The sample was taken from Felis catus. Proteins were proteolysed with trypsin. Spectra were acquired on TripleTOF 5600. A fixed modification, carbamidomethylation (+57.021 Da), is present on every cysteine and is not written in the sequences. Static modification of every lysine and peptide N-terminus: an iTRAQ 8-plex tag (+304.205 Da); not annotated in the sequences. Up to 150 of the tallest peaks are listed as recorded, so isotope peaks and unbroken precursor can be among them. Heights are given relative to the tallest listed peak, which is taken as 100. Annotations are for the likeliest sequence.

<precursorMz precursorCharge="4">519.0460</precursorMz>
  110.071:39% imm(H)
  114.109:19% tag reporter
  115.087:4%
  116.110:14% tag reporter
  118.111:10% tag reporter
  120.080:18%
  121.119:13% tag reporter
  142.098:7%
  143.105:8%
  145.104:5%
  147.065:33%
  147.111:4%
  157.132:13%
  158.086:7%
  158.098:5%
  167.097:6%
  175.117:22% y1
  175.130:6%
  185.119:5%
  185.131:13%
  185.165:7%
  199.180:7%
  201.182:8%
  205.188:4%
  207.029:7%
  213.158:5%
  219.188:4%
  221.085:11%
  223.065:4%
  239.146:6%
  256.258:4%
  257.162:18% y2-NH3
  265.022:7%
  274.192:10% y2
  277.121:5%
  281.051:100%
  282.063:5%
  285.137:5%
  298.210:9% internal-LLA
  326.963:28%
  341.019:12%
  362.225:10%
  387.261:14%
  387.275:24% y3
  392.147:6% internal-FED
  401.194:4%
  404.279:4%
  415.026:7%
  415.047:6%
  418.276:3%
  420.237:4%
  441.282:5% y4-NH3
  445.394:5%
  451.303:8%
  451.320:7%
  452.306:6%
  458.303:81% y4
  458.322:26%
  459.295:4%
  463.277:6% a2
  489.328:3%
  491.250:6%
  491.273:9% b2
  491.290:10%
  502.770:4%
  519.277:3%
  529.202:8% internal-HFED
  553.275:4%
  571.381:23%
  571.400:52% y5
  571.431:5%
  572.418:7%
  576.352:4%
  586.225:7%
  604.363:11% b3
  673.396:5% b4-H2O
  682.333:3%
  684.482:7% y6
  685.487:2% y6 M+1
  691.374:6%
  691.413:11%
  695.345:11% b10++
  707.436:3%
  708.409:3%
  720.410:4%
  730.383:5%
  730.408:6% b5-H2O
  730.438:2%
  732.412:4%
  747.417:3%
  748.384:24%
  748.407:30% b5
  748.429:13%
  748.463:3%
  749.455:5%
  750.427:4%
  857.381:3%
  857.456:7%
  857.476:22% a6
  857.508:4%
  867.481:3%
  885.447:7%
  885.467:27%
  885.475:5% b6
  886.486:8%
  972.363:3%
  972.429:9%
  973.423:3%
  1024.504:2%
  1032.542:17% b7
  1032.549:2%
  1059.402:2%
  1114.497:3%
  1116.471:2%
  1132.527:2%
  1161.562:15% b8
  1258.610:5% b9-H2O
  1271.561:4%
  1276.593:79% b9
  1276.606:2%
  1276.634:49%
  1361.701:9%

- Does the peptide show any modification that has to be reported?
  The answer is no.

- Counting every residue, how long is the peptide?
  It contains 16 residues.

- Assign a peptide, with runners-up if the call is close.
  GELSGHFEDLLLAIVR (prob. 99%)

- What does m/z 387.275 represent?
  At m/z 387.275: y3, corresponding to the last 3 residues (IVR), charge 1+.

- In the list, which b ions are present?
  b2, b3, b5, b6, b7, b8, b9 and b10.